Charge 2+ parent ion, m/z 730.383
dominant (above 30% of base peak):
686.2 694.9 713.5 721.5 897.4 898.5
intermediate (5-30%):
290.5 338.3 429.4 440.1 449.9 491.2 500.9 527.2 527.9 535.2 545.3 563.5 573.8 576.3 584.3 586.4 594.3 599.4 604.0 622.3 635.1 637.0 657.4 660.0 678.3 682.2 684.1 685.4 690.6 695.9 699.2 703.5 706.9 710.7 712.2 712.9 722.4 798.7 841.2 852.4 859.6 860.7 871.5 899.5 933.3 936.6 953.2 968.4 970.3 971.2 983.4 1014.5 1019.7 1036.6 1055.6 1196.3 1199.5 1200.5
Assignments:
m/z 338.3: y2
m/z 586.4: y4
m/z 699.2: y5
m/z 897.4: y7
m/z 968.4: y8
m/z 1055.6: y9
m/z 1199.5: y11
m/z 545.3: b6-H2O
m/z 721.5: precursor-H2O++
m/z 898.5: y7 13C
m/z 1200.5: y11 13C
Rank 1: LFGSSAPTLTFYR
ID confidence: 99%
Modified residues: none; Chemical formula: C69H102N16O19; Calculated monoisotopic mass: 1458.7507 Da; Explained intensity: 30%; Source protein: GST N-terminal domain-containing protein (KP509_26G044400, A0A8T2RMT4); Taxon: Ceratopteris richardii

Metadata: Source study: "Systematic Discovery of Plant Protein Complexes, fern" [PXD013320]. Material from Ceratopteris richardii was analysed. Sample details: run type: fraction series; material: frond extract; extract: native extract, size exclusion chromatography. The peptides result from digestion with trypsin. Spectrometer: Orbitrap Fusion. Expect fragment mass errors of up to 0.5 m/z.